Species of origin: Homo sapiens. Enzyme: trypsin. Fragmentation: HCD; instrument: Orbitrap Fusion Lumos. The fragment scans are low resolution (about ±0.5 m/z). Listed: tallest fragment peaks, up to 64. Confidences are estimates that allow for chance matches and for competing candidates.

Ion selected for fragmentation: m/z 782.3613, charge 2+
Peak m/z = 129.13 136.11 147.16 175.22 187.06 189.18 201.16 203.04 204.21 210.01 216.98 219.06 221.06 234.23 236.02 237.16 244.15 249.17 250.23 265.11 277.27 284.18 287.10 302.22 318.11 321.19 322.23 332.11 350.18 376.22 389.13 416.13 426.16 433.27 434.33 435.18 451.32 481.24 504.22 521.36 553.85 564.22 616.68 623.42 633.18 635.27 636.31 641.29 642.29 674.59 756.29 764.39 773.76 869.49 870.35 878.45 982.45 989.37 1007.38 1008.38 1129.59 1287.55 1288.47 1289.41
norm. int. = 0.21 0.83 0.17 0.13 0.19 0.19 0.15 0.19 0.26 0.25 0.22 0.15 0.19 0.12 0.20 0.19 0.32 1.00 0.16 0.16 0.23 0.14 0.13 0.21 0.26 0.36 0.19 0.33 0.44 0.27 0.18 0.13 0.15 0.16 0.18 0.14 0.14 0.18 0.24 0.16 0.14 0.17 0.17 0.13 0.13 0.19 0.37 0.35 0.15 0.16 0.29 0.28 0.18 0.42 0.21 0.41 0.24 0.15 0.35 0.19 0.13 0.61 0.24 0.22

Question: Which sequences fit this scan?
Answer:
  SEDCFILDHGKDGK | confident, 99%

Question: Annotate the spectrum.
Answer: {"129.13": "y1-H2O+", "147.16": "y1+", "187.06": "y2-NH3+", "189.18": "a2+", "204.21": "y2+", "216.98": "b2+", "332.11": "b3+", "504.22": "y5+", "564.22": "b5-H2O+", "616.68": "y11++", "623.42": "b11++ or y6-H2O+", "641.29": "y6+", "642.29": "y6+ M+1", "756.29": "y7+", "869.49": "y8+", "870.35": "y8+ M+1", "982.45": "y9+", "1129.59": "y10+"}